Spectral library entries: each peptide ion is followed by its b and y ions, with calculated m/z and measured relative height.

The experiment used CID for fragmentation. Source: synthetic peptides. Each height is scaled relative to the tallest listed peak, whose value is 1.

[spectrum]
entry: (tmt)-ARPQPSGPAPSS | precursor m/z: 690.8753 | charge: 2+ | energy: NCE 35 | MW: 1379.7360
"ProductMz","RelativeIntensity","label"
"1091.62","1.00","b(9)+"
"546.31","0.77","b(9)++"
"638.35","0.57","b(11)++"
"290.13","0.44","y(3)+"
"510.79","0.26","b(8)++"
"923.53","0.23","b(7)+"
"594.84","0.18","b(10)++"
"866.50","0.17","b(6)+"
"924.44","0.17","y(10)+"
"457.31","0.15","b(2)+"
"699.33","0.13","y(8)+"
"515.25","0.08","y(6)+"
"1080.54","0.08","y(11)+"
"458.22","0.05","y(5)+"
"301.21","0.04","b(1)+"
"433.76","0.04","b(6)++"
"361.17","0.03","y(4)+"
"554.36","0.02","b(3)+"
"602.28","0.02","y(7)+"
"779.47","0.02","b(5)+"
"827.39","0.02","y(9)+"
"1020.58","0.02","b(8)+"

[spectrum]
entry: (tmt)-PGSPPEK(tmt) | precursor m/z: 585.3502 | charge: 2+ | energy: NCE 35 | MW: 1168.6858
"ProductMz","RelativeIntensity","label"
"699.42","1.00","y(4)+"
"471.28","0.66","b(3)+"
"376.28","0.22","y(1)+"
"794.42","0.15","b(6)+"
"384.24","0.13","b(2)+"
"602.37","0.13","y(3)+"
"786.46","0.10","y(5)+"
"843.48","0.07","y(6)+"
"505.32","0.05","y(2)+"
"568.33","0.04","b(4)+"
"350.22","0.03","y(4)++"

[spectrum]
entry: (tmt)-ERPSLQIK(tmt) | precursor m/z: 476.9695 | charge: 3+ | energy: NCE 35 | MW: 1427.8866
"ProductMz","RelativeIntensity","label"
"376.28","1.00","y(1)+"
"470.77","0.92","b(6)++"
"489.36","0.75","y(2)+"
"617.42","0.37","y(3)+"
"457.80","0.21","y(6)++"
"527.32","0.19","b(7)++"
"359.21","0.14","b(1)+"
"258.16","0.13","b(2)++"
"914.59","0.13","y(6)+"
"406.75","0.09","b(5)++"
"515.31","0.09","b(2)+"
"535.85","0.09","y(7)++"
"350.20","0.08","b(4)++"
"730.50","0.07","y(4)+"
"940.54","0.07","b(6)+"
"1053.63","0.05","b(7)+"
"188.64","0.03","y(1)++"
"306.69","0.03","b(3)++"
"812.48","0.03","b(5)+"
"817.53","0.02","y(5)+"
"245.18","0.01","y(2)++"
"365.75","0.01","y(4)++"
"699.40","0.01","b(4)+"

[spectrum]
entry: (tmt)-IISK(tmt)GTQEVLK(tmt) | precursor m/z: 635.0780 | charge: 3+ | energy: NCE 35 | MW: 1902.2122
"ProductMz","RelativeIntensity","label"
"780.99","1.00","y(10)++"
"707.94","0.64","b(9)++"
"658.40","0.56","b(8)++"
"724.45","0.54","y(9)++"
"489.36","0.41","y(2)+"
"764.48","0.37","b(10)++"
"593.88","0.34","b(7)++"
"376.28","0.32","y(1)+"
"588.43","0.32","y(3)+"
"343.25","0.24","b(1)+"
"529.85","0.20","b(6)++"
"717.47","0.20","y(4)+"
"450.82","0.17","b(4)++"
"456.34","0.17","b(2)+"
"1003.60","0.14","y(7)+"
"680.93","0.12","y(8)++"
"845.53","0.12","y(5)+"
"479.33","0.08","b(5)++"
"543.37","0.07","b(3)+"
"946.58","0.05","y(6)+"
"1414.87","0.03","b(9)+"
"359.24","0.02","y(4)++"
"473.79","0.02","y(6)++"
"900.63","0.02","b(4)+"
"1186.76","0.02","b(7)+"
"1315.80","0.02","b(8)+"

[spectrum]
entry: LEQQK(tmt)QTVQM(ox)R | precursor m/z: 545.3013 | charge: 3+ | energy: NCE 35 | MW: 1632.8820
"ProductMz","RelativeIntensity","label"
"696.38","1.00","y(9)++"
"650.33","0.71","y(5)+"
"778.39","0.65","y(6)+"
"450.21","0.62","y(3)+"
"568.33","0.62","y(7)++"
"632.36","0.61","y(8)++"
"428.76","0.58","b(5)++"
"592.85","0.38","b(8)++"
"492.79","0.31","b(6)++"
"243.13","0.21","b(2)+"
"549.28","0.21","y(4)+"
"760.91","0.19","y(10)++"
"371.19","0.14","b(3)+"
"499.25","0.11","b(4)+"
"730.39","0.10","b(10)++"
"322.15","0.07","y(2)+"
"656.87","0.06","b(9)++"
"856.51","0.05","b(5)+"
"175.12","0.03","y(1)+"
"389.70","0.02","y(6)++"